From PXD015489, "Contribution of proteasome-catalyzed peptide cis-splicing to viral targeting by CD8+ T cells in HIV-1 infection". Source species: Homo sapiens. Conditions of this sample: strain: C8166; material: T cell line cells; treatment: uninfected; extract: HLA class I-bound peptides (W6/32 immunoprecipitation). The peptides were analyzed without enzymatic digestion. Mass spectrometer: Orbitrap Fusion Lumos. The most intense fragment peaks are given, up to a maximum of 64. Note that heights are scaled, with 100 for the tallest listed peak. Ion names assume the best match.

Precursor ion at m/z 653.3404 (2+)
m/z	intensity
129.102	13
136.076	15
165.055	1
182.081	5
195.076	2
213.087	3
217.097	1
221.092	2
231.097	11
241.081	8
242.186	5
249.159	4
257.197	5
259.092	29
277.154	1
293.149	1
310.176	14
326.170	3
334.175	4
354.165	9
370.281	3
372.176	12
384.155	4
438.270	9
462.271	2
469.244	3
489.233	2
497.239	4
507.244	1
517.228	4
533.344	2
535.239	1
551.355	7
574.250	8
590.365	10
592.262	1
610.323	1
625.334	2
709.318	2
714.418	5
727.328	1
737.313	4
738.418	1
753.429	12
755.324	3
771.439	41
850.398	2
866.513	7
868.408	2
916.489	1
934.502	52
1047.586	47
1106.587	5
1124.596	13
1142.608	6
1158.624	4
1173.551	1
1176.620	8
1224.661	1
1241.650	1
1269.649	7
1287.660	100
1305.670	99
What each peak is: 1305.670 (prec), 934.502 (y7), 1047.586 (y8), 771.439 (y6), 259.092 (b2), 136.076 (immonium Y), 310.176 (y2), 1124.596 (b9), 372.176 (b3), 231.097 (a2), 354.165 (b3-H2O), 438.270 (y3), 241.081 (b2-H2O), 1176.620 (y9), 574.250 (b5-H2O), 551.355 (y4), 714.418 (y5), 257.197 (internal-KK), 242.186 (internal-LK), 182.081 (y1), 1106.587 (b9-H2O), 384.155 (internal-YGY), 737.313 (b6-H2O), 497.239 (internal-LYGY), 249.159 (internal-LY-CO), 334.175 (internal-LYG), 1158.624 (y9-H2O), 517.228 (b4-H2O), 755.324 (b6), 370.281 (internal-LKK), 868.408 (b7), 533.344 (y4-H2O), 462.271 (internal-GYLK), 850.398 (b7-H2O), 221.092 (internal-YG), 277.154 (internal-LY), 592.262 (b5), 293.149 (y2-NH3), 727.328 (a6), 535.239 (b4), 507.244 (a4)
What it could be: {"EELYGYLKKY": 0.99}
Chemical formula: C63H92N12O18
Calculated monoisotopic mass: 1304.6653 Da
Precursor mass error: +0.8 ppm
Explained intensity: 72%
Backbone bonds with an ion: 9 of 9
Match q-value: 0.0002
Source protein: Casein kinase II subunit alpha' (CSNK2A2, P19784)
Position in protein: 253-262
Species: Homo sapiens
Observed mass: 1304.666 Da